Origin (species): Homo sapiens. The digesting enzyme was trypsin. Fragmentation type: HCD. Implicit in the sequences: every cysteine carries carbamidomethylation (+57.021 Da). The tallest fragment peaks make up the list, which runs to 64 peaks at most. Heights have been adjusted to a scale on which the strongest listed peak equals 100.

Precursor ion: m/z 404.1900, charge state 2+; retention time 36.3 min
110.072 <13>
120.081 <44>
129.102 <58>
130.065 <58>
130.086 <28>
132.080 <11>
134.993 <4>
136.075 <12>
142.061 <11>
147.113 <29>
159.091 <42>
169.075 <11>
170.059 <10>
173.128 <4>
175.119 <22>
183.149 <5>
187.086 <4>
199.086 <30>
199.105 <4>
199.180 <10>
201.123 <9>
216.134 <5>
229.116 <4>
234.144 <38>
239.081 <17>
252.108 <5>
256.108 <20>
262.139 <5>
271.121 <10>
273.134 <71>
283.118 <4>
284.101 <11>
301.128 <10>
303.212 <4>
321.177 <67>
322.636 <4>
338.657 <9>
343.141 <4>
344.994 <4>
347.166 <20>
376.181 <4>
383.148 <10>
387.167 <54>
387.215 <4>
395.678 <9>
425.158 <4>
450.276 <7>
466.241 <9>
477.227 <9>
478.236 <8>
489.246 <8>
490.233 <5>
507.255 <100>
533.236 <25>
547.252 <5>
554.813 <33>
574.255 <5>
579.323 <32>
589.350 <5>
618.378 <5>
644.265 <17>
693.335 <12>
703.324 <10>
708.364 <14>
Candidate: NWWSSK, 99%
Mods: none; Formula: C38H50N10O10; Species: Homo sapiens; Precursor neutral mass: 806.365 Da
Annotation:
y(4)	507.255
a(2)	273.134
y(3)	321.177
y(1)-H2O	129.102
imm(W)	159.091
y(2)	234.144
y(1)	147.113
y(1)-NH3	130.086
y(5)	693.335
b(2)-NH3	284.101
b(2)	301.128
prec-NH3++	395.678
y(5)-NH3++	338.657
y(4)-H2O	489.246
y(4)-NH3	490.233
y(2)-H2O	216.134
b(2)-H2O	283.118